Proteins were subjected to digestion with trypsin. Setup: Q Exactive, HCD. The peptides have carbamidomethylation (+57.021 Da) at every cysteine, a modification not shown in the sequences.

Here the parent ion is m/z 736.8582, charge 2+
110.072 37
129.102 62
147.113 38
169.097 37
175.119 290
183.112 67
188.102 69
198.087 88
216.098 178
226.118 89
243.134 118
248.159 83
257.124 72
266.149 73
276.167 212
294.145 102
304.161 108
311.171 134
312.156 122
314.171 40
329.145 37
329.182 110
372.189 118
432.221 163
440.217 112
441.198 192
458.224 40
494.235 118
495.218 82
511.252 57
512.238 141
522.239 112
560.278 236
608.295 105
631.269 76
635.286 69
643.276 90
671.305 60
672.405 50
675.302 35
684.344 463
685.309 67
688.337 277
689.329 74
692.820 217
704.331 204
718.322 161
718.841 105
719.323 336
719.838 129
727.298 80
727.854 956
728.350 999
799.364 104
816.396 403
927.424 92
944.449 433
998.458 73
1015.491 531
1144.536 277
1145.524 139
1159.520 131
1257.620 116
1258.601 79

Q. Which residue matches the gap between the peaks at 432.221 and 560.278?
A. That is a gap of 128.057, so it matches glutamine (Q) (residue mass 128.059).

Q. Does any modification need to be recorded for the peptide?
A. None to report.

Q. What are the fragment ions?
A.
728.35: precursor-NH3++
727.85: precursor-H2O++
1015.49: y8+
944.45: y7+
816.40: y6+
175.12: y1+
688.34: y5+
1144.54: y9+
560.28: y4+
441.20: b4-NH3+
216.10: b2+
432.22: y3+
512.24: b5-NH3+
311.17: b3-H2O+
312.16: b3-NH3+
243.13: LE internal
1257.62: y10+
440.22: b4-H2O+
329.18: b3+
304.16: y2+
799.36: y6-NH3+
927.42: y7-NH3+
198.09: b2-H2O+
998.46: y8-NH3+
257.12: QQ internal
188.10: a2+
671.31: y5-NH3+
511.25: b5-H2O+
314.17: LEA internal
458.22: b4+
329.15: EAQ internal

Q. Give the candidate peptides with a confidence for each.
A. QSLEAQQQQQER, probability 0.99

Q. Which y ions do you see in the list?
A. y1, y2, y3, y4, y5, y6, y7, y8, y9 and y10.